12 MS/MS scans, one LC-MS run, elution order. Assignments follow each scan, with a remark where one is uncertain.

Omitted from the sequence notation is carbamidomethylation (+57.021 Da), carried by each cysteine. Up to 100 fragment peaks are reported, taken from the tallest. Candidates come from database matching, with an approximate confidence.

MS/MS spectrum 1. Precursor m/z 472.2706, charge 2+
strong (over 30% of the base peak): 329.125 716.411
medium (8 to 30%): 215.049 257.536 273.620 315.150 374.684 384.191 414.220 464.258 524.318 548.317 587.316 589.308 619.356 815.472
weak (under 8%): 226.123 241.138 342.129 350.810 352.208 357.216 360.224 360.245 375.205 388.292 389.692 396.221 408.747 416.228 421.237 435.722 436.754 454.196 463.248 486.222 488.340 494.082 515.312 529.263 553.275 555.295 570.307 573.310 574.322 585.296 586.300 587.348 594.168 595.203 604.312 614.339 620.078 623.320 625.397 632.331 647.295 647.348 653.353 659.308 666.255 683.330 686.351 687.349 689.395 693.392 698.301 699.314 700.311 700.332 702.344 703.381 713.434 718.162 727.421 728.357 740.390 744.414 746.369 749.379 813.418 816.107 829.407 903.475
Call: AGVPACLKK
Est. probability: 90%
Formula: C41H74N12O11S
Measured neutral mass: 942.527 Da
Fragment matches: 329.13 -> internal-PAC, 388.29 -> y_3, 396.22 -> b_5, 436.75 -> y_8(2+), 548.32 -> y_4, 570.31 -> internal-PACLK, 619.36 -> y_5, 716.41 -> y_6, 815.47 -> y_7

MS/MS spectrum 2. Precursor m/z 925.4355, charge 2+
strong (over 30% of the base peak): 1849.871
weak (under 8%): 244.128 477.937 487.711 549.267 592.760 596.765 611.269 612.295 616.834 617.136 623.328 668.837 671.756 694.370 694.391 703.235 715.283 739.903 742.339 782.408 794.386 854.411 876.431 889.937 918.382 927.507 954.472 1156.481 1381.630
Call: KGSEPGGEPGMEPKPQPQ
Est. probability: 90%
Formula: C78H124N22O28S
Measured neutral mass: 1848.856 Da
Fragment matches: 244.13 -> y_2, 694.39 -> y_6, 742.34 -> b_8, 954.47 -> y_8, 1156.48 -> b_12, 1381.63 -> b_14, 1849.87 -> p

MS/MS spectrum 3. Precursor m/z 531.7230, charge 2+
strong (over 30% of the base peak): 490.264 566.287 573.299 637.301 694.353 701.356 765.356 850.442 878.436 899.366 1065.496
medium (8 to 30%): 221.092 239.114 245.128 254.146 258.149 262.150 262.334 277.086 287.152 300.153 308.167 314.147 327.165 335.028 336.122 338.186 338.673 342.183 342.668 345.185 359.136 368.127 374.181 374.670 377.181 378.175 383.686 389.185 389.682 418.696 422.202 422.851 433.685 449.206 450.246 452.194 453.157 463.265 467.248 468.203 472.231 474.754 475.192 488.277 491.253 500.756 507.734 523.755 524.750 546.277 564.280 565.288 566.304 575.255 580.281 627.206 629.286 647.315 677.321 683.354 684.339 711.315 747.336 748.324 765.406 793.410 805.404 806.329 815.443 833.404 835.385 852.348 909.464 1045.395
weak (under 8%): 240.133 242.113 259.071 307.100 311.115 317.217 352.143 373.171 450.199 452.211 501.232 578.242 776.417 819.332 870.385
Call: YGMM[+15.9949]ASQMK
Est. probability: 70%
Other contenders: YGM[+15.9949]MASQMK (confidence 15%); YGMMASQM[+15.9949]K (confidence 10%)
Measured neutral mass: 1061.431 Da
Fragment matches, taking the likeliest candidate: 221.09 -> b_2, 389.19 -> y_3-NH3, 564.28 -> y_5, 647.32 -> y_6-CH4SO, 711.32 -> y_6

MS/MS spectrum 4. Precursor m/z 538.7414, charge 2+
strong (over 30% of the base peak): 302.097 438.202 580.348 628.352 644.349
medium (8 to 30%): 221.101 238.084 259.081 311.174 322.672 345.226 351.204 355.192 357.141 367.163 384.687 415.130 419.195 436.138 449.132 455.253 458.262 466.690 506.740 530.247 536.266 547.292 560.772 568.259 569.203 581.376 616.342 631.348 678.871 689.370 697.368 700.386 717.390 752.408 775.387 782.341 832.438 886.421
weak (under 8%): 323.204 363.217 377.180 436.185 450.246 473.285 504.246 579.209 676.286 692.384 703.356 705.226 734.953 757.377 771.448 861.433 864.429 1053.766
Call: GDEMPPGVM[+15.9949]K
Est. probability: 90%
Formula: C44H73N11O16S2
Measured neutral mass: 1075.468 Da
Fragment matches: 302.10 -> b_3, 322.67 -> y_6(2+), 351.20 -> internal-PPGV, 415.13 -> b_4-H2O, 450.25 -> y_4, 506.74 -> p-CH4SO(2+), 547.29 -> y_5, 580.35 -> y_6-CH4SO, 644.35 -> y_6, 775.39 -> y_7, 886.42 -> y_8-H2O

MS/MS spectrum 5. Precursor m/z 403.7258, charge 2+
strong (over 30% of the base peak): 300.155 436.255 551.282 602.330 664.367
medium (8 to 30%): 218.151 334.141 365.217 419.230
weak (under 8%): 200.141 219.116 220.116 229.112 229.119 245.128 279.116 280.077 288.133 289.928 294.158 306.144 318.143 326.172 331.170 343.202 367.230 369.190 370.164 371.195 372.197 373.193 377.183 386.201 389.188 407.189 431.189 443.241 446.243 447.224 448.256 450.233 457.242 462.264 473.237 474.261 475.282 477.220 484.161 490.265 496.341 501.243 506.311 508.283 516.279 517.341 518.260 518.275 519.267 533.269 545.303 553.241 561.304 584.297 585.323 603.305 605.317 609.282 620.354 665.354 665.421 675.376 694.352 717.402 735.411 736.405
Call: AAIDAFAK
Est. probability: 99%
Formula: C37H59N9O11
Measured neutral mass: 805.437 Da
Fragment matches: 200.14 -> y_2-H2O, 218.15 -> y_2, 229.12 -> internal-ID, 300.16 -> internal-AID, 334.14 -> internal-DAF, 365.22 -> y_3, 371.20 -> b_4, 419.23 -> y_4-NH3, 436.26 -> y_4, 447.22 -> internal-IDAF, 533.27 -> y_5-H2O, 551.28 -> y_5, 664.37 -> y_6, 717.40 -> y_7-H2O, 735.41 -> y_7

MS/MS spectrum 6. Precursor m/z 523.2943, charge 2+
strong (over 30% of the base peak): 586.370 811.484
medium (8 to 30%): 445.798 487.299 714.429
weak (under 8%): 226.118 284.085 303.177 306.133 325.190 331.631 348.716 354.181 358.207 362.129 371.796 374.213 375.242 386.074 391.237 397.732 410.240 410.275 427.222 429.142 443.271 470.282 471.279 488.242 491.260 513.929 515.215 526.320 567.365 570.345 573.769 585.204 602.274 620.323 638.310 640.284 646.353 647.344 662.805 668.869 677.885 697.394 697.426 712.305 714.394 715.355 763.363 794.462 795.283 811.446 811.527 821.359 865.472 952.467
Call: YAPQVLAGAR
Est. probability: 99%
Formula: C47H76N14O13
Measured neutral mass: 1044.574 Da
Fragment matches: 226.12 -> internal-PQ, 303.18 -> y_3, 325.19 -> internal-PQV, 374.21 -> y_4, 397.73 -> y_8-NH3(2+), 487.30 -> y_5, 586.37 -> y_6, 697.39 -> y_7-NH3, 714.43 -> y_7, 794.46 -> y_8-NH3, 811.48 -> y_8

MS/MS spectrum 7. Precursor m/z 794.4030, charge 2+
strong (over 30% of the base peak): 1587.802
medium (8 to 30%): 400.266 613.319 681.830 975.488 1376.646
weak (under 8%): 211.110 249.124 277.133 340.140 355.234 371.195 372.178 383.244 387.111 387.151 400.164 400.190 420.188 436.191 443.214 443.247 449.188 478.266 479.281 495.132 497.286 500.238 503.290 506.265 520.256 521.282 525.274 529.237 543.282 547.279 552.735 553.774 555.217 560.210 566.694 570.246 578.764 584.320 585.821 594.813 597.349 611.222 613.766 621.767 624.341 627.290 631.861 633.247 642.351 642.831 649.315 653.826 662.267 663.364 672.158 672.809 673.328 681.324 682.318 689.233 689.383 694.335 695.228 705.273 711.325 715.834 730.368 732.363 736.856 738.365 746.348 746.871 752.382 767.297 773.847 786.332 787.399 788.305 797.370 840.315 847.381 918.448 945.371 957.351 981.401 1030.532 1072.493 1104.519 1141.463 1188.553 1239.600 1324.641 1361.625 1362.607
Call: ILQEEPSEFDPRK
Est. probability: 90%
Formula: C70H110N18O24
Measured neutral mass: 1586.791 Da
Fragment matches: 355.23 -> b_3, 383.24 -> y_3-NH3, 400.27 -> y_3, 497.29 -> y_4-H2O, 613.32 -> b_5, 672.81 -> y_11-NH3(2+), 681.32 -> y_11(2+), 975.49 -> y_8, 1104.52 -> y_9, 1188.55 -> b_10, 1361.63 -> y_11, 1587.80 -> p

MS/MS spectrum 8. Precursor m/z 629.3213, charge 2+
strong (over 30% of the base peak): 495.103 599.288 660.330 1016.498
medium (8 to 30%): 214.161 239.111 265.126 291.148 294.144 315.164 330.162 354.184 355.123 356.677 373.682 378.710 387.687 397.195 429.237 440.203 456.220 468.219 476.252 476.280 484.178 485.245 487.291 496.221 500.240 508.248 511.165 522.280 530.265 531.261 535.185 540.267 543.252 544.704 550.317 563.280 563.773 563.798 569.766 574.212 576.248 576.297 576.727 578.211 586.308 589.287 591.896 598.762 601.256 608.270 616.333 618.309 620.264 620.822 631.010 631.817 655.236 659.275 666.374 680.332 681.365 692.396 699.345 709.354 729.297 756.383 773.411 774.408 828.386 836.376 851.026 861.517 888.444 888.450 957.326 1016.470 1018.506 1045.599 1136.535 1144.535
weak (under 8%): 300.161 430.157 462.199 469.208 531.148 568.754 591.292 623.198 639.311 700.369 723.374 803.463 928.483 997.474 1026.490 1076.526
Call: LQQDIADIADR
Est. probability: 90%
Formula: C52H88N16O20
Measured neutral mass: 1256.628 Da
Fragment matches: 485.25 -> b_4, 500.24 -> y_9-NH3(2+), 563.77 -> y_10-H2O(2+), 589.29 -> y_5, 620.82 -> p-NH3(2+), 660.33 -> y_6, 756.38 -> y_7-NH3, 773.41 -> y_7, 888.44 -> y_8, 1016.50 -> y_9

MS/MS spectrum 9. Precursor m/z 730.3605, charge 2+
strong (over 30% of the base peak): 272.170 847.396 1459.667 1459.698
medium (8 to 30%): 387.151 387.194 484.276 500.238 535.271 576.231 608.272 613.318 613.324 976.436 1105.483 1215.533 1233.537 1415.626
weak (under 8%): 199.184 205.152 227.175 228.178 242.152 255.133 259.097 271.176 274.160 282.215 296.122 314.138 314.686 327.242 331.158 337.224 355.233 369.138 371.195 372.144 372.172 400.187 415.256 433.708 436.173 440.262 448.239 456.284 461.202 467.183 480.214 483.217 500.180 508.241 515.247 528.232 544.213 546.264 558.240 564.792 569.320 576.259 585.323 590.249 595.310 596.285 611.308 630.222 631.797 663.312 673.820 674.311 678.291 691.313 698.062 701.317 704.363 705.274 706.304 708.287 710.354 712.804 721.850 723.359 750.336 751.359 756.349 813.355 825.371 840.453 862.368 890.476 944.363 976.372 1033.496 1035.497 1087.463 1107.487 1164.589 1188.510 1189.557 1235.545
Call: ILQEEPSEFDPR
Est. probability: 99%
Formula: C64H98N16O23
Measured neutral mass: 1458.706 Da
Fragment matches: 199.18 -> a_2, 227.18 -> b_2, 272.17 -> y_2, 327.24 -> a_3, 337.22 -> b_3-H2O, 355.23 -> b_3, 369.14 -> internal-QEE-H2O, 371.20 -> internal-LQE, 387.15 -> internal-QEE, 387.19 -> y_3, 456.28 -> a_4, 461.20 -> internal-PSEF, 480.21 -> y_8-NH3(2+), 484.28 -> b_4, 500.24 -> internal-LQEE, 576.23 -> internal-PSEFD, 585.32 -> a_5, 595.31 -> b_5-H2O, 596.29 -> b_5-NH3, 608.27 -> y_10-H2O(2+), 613.32 -> b_5, 663.31 -> y_5, 673.82 -> y_11(2+), 721.85 -> p-NH3(2+), 750.34 -> y_6, 847.40 -> y_7, 976.44 -> y_8, 1087.46 -> y_9-H2O, 1105.48 -> y_9, 1215.53 -> y_10-H2O, 1233.54 -> y_10, 1459.70 -> p

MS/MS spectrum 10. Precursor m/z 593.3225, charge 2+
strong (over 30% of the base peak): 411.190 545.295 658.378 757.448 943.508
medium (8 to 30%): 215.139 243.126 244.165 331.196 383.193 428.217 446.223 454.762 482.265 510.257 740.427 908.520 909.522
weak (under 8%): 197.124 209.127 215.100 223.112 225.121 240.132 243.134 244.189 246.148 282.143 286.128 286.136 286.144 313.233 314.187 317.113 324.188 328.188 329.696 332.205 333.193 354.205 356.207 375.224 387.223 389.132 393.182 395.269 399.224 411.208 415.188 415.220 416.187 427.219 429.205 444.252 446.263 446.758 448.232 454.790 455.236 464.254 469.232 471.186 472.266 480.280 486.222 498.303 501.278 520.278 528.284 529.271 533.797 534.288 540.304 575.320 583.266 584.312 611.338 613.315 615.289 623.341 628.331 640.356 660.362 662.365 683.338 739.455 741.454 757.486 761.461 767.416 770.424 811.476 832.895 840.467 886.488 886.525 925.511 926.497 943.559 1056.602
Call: EIGEVLVDSPK
Est. probability: 99%
Formula: C52H88N12O19
Measured neutral mass: 1184.630 Da
Fragment matches: 215.14 -> a_2, 225.12 -> b_2-H2O, 243.13 -> b_2, 244.17 -> y_2, 282.14 -> b_3-H2O, 328.19 -> internal-LVD, 329.70 -> y_6(2+), 331.20 -> y_3, 399.22 -> internal-IGEV, 411.19 -> b_4-H2O, 415.22 -> internal-LVDS, 428.22 -> y_4-H2O, 429.21 -> b_4, 446.22 -> y_4, 472.27 -> y_9(2+), 510.26 -> b_5-H2O, 520.28 -> y_10-NH3(2+), 545.30 -> y_5, 584.31 -> p-H2O(2+), 623.34 -> b_6-H2O, 640.36 -> y_6-H2O, 658.38 -> y_6, 740.43 -> b_7, 757.45 -> y_7, 886.49 -> y_8, 925.51 -> y_9-H2O, 926.50 -> y_9-NH3, 943.51 -> y_9, 1056.60 -> y_10

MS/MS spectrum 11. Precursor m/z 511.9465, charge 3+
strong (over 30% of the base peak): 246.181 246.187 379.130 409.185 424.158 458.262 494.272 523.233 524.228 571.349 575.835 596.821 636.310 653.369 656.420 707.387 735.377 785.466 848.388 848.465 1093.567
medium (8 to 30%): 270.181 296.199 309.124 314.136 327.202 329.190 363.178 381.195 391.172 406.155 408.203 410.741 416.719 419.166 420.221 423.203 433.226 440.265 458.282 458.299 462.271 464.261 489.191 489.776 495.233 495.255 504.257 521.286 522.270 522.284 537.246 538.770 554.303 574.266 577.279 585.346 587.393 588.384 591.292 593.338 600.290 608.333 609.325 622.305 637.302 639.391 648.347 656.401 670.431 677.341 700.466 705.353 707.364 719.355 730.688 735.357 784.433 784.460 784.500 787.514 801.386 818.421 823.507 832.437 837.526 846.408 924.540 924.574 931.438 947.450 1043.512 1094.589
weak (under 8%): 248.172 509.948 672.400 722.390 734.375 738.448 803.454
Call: EVLVDGHNVLPDVK
Est. probability: 99%
Formula: C68H112N18O22
Measured neutral mass: 1532.818 Da
Fragment matches: 246.18 -> y_2, 327.20 -> y_6-NH3(2+), 408.20 -> internal-GHNV, 409.19 -> internal-VDGH, 424.16 -> internal-DGHN, 458.26 -> y_4, 464.26 -> internal-HNVL, 489.78 -> y_9(2+), 538.77 -> y_10-NH3(2+), 571.35 -> y_5, 596.82 -> y_11(2+), 636.31 -> b_12-NH3(2+), 653.37 -> y_12(2+), 784.46 -> y_7, 846.41 -> b_8-H2O, 1093.57 -> y_10

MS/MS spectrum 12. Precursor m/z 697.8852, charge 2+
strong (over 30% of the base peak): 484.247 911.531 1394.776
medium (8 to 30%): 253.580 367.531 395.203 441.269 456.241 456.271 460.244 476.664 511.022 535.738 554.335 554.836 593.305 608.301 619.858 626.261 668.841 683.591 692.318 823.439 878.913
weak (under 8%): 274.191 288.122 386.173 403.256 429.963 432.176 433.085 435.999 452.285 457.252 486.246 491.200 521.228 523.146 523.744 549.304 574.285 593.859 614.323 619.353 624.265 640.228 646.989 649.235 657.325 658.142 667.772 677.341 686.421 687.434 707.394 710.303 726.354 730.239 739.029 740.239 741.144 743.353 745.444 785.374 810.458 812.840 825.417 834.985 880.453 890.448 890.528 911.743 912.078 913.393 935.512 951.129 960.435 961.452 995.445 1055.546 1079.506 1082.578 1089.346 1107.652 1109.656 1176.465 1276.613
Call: TGEPVPAGIIGEVR
Est. probability: 90%
Formula: C61H103N17O20
Measured neutral mass: 1393.756 Da
Fragment matches: 274.19 -> y_2, 288.12 -> b_3, 452.29 -> internal-PAGII, 456.27 -> y_9(2+), 460.24 -> y_4, 484.25 -> b_5, 554.34 -> y_11(2+), 686.42 -> y_6, 911.53 -> y_9, 935.51 -> b_10, 1107.65 -> y_11, 1394.78 -> p

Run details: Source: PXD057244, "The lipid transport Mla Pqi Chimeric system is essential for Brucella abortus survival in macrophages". The sample comes from Brucella abortus. The protein sample was treated with trypsin for digestion. Note that the instrument was timsTOF Pro.